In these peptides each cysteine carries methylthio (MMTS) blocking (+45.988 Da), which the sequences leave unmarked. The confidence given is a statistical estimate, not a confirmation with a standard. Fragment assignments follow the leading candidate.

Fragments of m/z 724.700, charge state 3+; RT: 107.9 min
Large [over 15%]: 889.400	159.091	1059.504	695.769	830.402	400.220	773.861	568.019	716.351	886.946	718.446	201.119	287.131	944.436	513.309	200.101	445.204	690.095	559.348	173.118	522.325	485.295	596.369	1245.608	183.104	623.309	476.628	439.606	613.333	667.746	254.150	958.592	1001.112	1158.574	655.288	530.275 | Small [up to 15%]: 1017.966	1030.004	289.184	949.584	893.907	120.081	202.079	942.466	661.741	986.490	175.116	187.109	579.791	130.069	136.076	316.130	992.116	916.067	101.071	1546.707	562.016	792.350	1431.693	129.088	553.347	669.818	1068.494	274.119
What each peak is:
| m/z | ion |
|---|---|
| 175.116 | y1 |
| 655.288 | y5 |
| 792.350 | y6 |
| 889.400 | y7 |
| 445.204 | y7²⁺ |
| 1059.504 | y9 |
| 1158.574 | y10 |
| 579.791 | y10²⁺ |
| 1245.608 | y11 |
| 623.309 | y11²⁺ |
| 1431.693 | y12 |
| 716.351 | y12²⁺ |
| 1546.707 | y13 |
| 773.861 | y13²⁺ |
| 830.402 | y14²⁺ |
| 886.946 | y15²⁺ |
| 986.490 | y17²⁺ |
| 1030.004 | y18²⁺ |
| 400.220 | b4 |
| 513.309 | b5 |
| 287.131 | y2-NH3 |
| 942.466 | y16-NH3²⁺ |
| 254.150 | b3-H2O |
| 187.109 | internal SV |
| 274.119 | internal WS |
| 101.071 | Q immonium |
| 136.076 | Y immonium |
| 159.091 | W immonium |
What it could be:
  ISAQLLDWSVGLPHGYMER (99%)
Formula: C98H150N26O28S
Theoretical neutral mass: 2171.0834 Da
Bond coverage: 13 of 18
Order not fixed by the main ion series: A3-Q4, G11-L12, G15-E18

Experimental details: The digestion used trypsin. Instrument of acquisition: LTQ Orbitrap Elite.